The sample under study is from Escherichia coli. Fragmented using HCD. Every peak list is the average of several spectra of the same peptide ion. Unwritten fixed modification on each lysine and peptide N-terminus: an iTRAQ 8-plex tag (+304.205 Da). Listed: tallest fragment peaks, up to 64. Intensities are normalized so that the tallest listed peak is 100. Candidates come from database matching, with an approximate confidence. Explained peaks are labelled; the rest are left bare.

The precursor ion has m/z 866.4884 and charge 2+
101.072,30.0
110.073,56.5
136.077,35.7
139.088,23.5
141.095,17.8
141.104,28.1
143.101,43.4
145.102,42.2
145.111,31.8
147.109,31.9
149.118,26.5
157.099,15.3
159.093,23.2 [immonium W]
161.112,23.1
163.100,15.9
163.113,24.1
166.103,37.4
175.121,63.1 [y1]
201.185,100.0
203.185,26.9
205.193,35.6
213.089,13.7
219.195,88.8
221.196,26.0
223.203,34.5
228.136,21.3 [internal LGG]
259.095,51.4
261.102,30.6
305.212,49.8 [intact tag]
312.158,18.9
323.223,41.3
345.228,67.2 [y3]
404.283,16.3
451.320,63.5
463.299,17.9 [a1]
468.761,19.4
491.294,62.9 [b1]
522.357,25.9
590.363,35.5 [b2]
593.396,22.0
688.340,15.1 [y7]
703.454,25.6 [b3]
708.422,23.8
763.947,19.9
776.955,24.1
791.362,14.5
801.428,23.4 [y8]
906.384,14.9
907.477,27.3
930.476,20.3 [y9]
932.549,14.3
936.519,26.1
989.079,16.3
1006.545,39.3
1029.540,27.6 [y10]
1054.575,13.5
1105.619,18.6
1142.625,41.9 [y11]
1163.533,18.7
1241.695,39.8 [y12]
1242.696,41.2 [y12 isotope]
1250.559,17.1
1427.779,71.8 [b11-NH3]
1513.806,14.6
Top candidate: WVLVELGGNDGLR (very strong, 99%)
Molecular formula: C71[13C]7H126N21[15N]O22
Bonds covered: 8 of 12
Protein match: Thioesterase 1/protease 1/lysophospholipase L1 (tesA, P0ADA1)
Species: Escherichia coli
Order not shown by the fragments: G7-D10, G11-L12